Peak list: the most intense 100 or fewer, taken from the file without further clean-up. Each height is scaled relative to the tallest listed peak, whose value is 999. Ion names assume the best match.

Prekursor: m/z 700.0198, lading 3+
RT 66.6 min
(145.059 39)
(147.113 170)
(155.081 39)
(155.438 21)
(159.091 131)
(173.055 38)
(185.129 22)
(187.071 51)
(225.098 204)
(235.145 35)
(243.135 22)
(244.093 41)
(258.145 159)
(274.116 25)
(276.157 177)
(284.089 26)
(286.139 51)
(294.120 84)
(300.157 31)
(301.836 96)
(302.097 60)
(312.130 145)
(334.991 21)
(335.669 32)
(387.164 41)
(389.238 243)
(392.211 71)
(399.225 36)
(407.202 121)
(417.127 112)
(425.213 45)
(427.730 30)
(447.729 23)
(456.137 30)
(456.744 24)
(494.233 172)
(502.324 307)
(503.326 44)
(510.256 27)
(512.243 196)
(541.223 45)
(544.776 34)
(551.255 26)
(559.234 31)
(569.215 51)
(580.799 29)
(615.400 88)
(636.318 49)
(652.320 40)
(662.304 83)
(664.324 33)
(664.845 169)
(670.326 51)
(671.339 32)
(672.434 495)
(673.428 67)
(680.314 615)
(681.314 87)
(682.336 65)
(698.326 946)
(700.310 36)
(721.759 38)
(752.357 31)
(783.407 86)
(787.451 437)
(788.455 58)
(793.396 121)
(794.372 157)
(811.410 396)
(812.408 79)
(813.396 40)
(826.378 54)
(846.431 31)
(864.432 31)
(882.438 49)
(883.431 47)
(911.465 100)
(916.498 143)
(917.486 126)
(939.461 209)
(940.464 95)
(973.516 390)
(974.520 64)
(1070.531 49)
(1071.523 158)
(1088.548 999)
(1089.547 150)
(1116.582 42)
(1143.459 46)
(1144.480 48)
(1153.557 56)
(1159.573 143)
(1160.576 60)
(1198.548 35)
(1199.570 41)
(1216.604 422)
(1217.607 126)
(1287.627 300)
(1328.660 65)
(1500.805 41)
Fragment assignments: {"147.11": "y(1)", "276.16": "y(2)", "389.24": "y(3)", "502.32": "y(4)", "615.40": "y(5)", "672.43": "y(6)", "787.45": "y(7)", "916.50": "y(8)", "973.52": "y(9)", "1088.55": "y(10)", "544.78": "y(10)++", "1159.57": "y(11)", "1216.60": "y(12)", "1287.63": "y(13)", "225.10": "b(2)", "312.13": "b(3)", "425.21": "b(4)", "512.24": "b(5)", "698.33": "b(6)", "811.41": "b(7)", "882.44": "b(8)", "939.46": "b(9)", "258.15": "y(2)-H2O", "1070.53": "y(10)-H2O", "1071.52": "y(10)-NH3", "1199.57": "y(12)-NH3", "294.12": "b(3)-H2O", "407.20": "b(4)-H2O", "494.23": "b(5)-H2O", "680.31": "b(6)-H2O", "793.40": "b(7)-H2O", "864.43": "b(8)-H2O", "670.33": "a(6)", "173.06": "int N(deam)G", "185.13": "int IA", "187.07": "int AN(deam)", "243.14": "int LE", "244.09": "int GAN(deam)", "274.12": "int SW", "284.09": "int N(deam)GE-H2O", "286.14": "int DGL", "302.10": "int N(deam)GE", "399.23": "int DGLL", "417.13": "int N(deam)GED", "159.09": "W immonium", "503.33": "y(4) isotope", "681.31": "b(6)-H2O isotope", "788.46": "y(7) isotope", "812.41": "b(7) isotope", "940.46": "b(9) isotope", "974.52": "y(9) isotope", "1089.55": "y(10) isotope", "1160.58": "y(11) isotope", "1217.61": "y(12) isotope"}
Leading candidate: SHSISWIAGAN(deam)GEDGLLLEK (confident)
Calculated mass: 2097.0378 Da
Explained intensity: 80%
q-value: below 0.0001
From protein: Probable dipeptidyl-aminopeptidase B (SMACR_05958, A0A8S8ZUQ2)
Protein positions: 173-192
Precursor neutral mass: 2097.038 Da
Order not shown by the fragments: S1-H2

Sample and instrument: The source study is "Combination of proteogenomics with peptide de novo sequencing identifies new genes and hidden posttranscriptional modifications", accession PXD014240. The material is from Sordaria macrospora. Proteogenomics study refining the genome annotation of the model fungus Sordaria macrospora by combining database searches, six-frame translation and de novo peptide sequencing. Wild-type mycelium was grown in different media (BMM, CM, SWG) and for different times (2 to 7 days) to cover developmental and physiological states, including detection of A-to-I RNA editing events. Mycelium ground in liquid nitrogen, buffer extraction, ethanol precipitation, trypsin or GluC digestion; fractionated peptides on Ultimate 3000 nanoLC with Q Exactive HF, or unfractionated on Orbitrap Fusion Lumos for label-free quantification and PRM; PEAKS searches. Sample conditions: strain: R19027 (wild type); genotype: wild type; genome: PRJNA391581; material: mycelium; time: 7 days; medium: BMM liquid medium; method: trypsin digestion, pH 8. Proteins were digested with trypsin.